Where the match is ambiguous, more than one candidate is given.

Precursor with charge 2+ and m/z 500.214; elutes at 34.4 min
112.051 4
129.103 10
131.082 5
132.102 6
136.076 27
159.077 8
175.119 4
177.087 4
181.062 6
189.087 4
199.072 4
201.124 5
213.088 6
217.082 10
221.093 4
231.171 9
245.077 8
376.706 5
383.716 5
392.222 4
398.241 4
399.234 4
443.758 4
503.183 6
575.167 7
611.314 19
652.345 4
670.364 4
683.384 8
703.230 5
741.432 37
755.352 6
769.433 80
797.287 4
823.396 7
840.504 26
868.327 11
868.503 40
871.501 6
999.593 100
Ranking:
1) DECPHSQAL [90%]
Modifications: none
Molecular formula: C40H62N12O16S
Theoretical neutral mass: 998.4127 Da
Backbone bonds with an ion: 4 of 8
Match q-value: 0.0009
Protein match: Anterior gradient protein 2 homolog (AGR2, O95994)
Organism: Homo sapiens
Neutral mass: 998.413 Da
Order not fixed by the main ion series: D1-E2, P4-Q7
Peaks accounted for: 132.102 -> y(1); 217.082 -> a(2); 245.077 -> b(2); 652.345 -> y(6); 755.352 -> y(7); 797.287 -> b(7); 868.327 -> b(8)

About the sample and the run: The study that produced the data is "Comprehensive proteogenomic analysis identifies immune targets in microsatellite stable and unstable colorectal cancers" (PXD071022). Sample species: Homo sapiens. Sample details: material: primary tumor tissue (colon); clinical group: colorectal adenocarcinoma; extract: HLA class I peptides (W6/32 immunoprecipitation). The peptides went into the measurement without being digested by a protease. Spectrometer: Orbitrap Ascend.